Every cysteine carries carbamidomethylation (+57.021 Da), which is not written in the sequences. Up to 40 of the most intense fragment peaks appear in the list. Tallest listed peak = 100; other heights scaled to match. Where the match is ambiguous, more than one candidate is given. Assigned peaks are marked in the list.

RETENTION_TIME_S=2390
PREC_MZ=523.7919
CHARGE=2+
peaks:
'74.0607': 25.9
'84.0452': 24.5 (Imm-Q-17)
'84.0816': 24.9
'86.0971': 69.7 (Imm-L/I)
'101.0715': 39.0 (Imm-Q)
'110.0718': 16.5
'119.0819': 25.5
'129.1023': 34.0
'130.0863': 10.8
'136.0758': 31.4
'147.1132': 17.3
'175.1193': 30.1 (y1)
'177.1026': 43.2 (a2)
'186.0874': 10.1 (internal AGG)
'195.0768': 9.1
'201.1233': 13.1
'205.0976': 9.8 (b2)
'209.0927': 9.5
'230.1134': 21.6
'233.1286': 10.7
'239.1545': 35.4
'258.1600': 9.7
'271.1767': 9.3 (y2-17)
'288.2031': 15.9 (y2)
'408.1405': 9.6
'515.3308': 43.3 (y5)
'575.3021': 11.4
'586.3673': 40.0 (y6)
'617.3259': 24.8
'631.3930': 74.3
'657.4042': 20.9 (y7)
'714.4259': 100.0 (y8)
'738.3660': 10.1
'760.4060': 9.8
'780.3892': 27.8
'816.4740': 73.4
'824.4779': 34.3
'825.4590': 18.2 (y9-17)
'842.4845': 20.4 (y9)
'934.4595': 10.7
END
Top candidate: GFQGAAGGIIR (prob. 0.99)
Monoisotopic mass: 1045.5669 Da
Cleavages seen: 7 of 10
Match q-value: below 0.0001
Observed mass: 1045.569 Da

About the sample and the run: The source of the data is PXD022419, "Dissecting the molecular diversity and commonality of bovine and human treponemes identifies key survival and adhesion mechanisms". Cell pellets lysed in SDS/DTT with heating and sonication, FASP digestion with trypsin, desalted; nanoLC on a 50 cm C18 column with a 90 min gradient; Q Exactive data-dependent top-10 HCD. Conditions of this sample: organism: Treponema phagedenis; material: cell pellet. The sample was digested using trypsin. Instrument: Q Exactive.